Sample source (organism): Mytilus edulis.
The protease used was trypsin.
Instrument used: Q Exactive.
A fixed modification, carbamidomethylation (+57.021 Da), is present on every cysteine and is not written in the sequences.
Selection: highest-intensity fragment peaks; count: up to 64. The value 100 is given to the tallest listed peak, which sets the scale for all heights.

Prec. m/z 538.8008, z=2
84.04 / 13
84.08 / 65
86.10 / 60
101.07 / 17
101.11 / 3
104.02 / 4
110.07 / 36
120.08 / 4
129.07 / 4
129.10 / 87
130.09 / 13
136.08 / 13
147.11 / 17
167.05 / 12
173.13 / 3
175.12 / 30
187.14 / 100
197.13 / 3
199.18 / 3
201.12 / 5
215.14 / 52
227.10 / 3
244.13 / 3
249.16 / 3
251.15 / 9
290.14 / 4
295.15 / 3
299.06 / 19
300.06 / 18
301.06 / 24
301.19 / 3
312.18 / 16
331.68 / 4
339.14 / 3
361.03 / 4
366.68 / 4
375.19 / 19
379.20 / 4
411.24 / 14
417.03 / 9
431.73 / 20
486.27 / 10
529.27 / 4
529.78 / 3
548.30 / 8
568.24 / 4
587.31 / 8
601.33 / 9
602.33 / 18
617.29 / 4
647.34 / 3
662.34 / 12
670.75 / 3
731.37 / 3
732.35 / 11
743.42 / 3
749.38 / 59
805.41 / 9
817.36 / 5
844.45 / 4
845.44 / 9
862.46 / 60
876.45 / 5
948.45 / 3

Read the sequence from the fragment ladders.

The precursor at m/z 538.8008 with charge 2+ has a neutral mass of 1075.587 Da.

y ions in order from the C-terminus, measured from water plus a proton (19.018):
y1 175.12: +156.10 = R
y2 312.18: +137.06 = H
y3 411.24: +99.06 = V
y4 548.30: +137.06 = H
y5 662.34: +114.04 = N
y6 749.38: +87.04 = S
y7 862.46: +113.08 = L/I
From the last y ion to the whole peptide (MH+): 214.13 = a gap that may be L/I + T (this step gives no order)

The steps fix (214.13 Da)LSNHVHR, where a mass stands for residues that they leave open. Each L may be isoleucine.

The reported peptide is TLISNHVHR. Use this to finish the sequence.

214.13 Da is TL, whose residues add up to 214.132.
The whole peptide comes to 1075.589 Da, against 1075.587 measured.

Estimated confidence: 0.99
Ion assignments: 175.12: y1 | 312.18: y2 | 411.24: y3 | 548.30: y4 | 662.34: y5 | 331.68: y5^2 | 749.38: y6 | 375.19: y6^2 | 862.46: y7 | 431.73: y7^2 | 215.14: b2 | 295.15: y2-NH3 | 731.37: y6-H2O | 732.35: y6-NH3 | 366.68: y6-NH3^2 | 844.45: y7-H2O | 845.44: y7-NH3 | 197.13: b2-H2O | 187.14: a2 | 173.13: internal-IS-CO | 201.12: internal-IS | 339.14: internal-SNH | 86.10: L/I immonium | 110.07: H immonium